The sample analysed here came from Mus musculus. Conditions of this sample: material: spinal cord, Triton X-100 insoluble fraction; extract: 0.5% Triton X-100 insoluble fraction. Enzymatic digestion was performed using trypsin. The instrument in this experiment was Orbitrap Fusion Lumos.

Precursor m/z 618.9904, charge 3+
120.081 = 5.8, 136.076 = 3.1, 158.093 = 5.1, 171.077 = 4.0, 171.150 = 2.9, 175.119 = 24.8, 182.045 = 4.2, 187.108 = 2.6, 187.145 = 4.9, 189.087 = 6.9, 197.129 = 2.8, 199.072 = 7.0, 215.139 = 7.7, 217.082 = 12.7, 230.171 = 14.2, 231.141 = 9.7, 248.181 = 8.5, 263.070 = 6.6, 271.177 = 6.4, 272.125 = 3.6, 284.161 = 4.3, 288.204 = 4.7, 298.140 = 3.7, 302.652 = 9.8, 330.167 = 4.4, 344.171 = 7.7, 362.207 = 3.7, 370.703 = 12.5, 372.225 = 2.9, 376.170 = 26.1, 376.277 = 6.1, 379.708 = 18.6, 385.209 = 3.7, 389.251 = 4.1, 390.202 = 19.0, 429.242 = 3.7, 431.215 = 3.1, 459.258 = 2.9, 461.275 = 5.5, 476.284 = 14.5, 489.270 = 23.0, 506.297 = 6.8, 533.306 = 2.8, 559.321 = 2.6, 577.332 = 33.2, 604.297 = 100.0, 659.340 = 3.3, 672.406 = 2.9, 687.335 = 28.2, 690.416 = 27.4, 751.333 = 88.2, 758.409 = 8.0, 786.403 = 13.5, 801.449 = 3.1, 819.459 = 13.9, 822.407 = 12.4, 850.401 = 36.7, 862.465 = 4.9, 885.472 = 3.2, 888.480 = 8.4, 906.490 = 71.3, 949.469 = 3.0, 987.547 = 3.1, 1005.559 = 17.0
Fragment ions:
y1 175.119
y2 288.204
y3 389.251
y4 476.284
y5 577.332
y6 690.416
y7 819.459
y8 906.490
y9 1005.559
b1 390.202
b2 489.270
b3 604.297
b4 751.333
b5 850.401
b6 949.469
y1-NH3 158.093
y2-NH3 271.177
y3-NH3 372.225
y4-NH3 459.258
y5-H2O 559.321
y6-H2O 672.406
y7-H2O 801.449
y8-H2O 888.480
y9-H2O 987.547
b4-CH4SO 687.335
b5-CH4SO 786.403
b6-CH4SO 885.472
a1 362.207
a2 461.275
a5 822.407
internal-TS-H2O 171.077
internal-VS 187.108
internal-LT-CO 187.145
internal-TS 189.087
internal-LT-H2O 197.129
internal-SE-H2O 199.072
internal-LT 215.139
internal-SE 217.082
internal-DM[+15.9949] 263.070
internal-SEL 330.167
internal-SELT 431.215
tag ion 230.171
Rank 1: [+229.1629]-C[+57.0215]VDM[+15.9949]VVSELTSTIR
Conf.: 99%
Modifications: a TMT 6/10/11-plex tag on the N-terminus, carbamidomethylation on C1 and oxidation on M4; Chemical formula: C74[13C]4H136N19[15N]O27S2; Calculated monoisotopic mass: 1853.9430 Da; Intensity explained: 81%; Bonds covered: 13 of 13; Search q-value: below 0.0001; Source protein: Isoform 3 of Dynamin-1 (Dnm1, P39053-3); Residues: 427-440; Taxon: Mus musculus; Residues whose order the peaks leave open: none